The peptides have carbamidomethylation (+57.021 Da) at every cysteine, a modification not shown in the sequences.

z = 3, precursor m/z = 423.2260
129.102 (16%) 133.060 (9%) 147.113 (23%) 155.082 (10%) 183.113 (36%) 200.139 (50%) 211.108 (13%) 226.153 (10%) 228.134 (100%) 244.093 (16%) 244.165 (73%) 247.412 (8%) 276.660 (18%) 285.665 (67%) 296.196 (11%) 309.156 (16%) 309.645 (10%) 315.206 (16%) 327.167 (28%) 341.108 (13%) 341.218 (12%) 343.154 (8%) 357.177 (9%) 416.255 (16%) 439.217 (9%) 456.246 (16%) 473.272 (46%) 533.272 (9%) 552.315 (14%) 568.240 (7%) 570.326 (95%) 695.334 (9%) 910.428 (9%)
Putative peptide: LNIDQNPGTAPK [0.99]
Calculated monoisotopic mass: 1266.6568 Da
Precursor mass error: -0.5 ppm
Bond coverage: 9 of 11
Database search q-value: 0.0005
Protein: Thioredoxin 1 (trxA, P0AA27)
Residues: 59-70
Measured neutral mass: 1266.656 Da
Order not shown by the fragments: L1-N2, Q5-N6
Fragment annotation: 129.102 is y1-H2O | 147.113 is y1 | 155.082 is internal PG | 200.139 is a2 | 211.108 is b2-NH3 | 226.153 is y2-H2O | 228.134 is b2 | 244.093 is internal DQ | 244.165 is y2 | 276.660 is y6-H2O^2 | 285.665 is y6^2 | 315.206 is y3 | 327.167 is internal PGTA | 341.218 is b3 | 357.177 is internal IDQ | 416.255 is y4 | 439.217 is b4-NH3 | 456.246 is b4 | 473.272 is y5 | 552.315 is y6-H2O | 570.326 is y6 | 910.428 is y9-NH3

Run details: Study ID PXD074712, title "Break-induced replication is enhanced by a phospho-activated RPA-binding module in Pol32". Species in the dataset: Escherichia coli and Saccharomyces cerevisiae. Recorded for this sample: material: recombinant Trx-Pol32 RBM (aa 248-264) fusion protein expressed in E. coli; treatment: in vitro kinase reaction with TAP-tagged Cdc7. Protease used: trypsin. Fragment spectra were generated by HCD and measured on Orbitrap Exploris 480.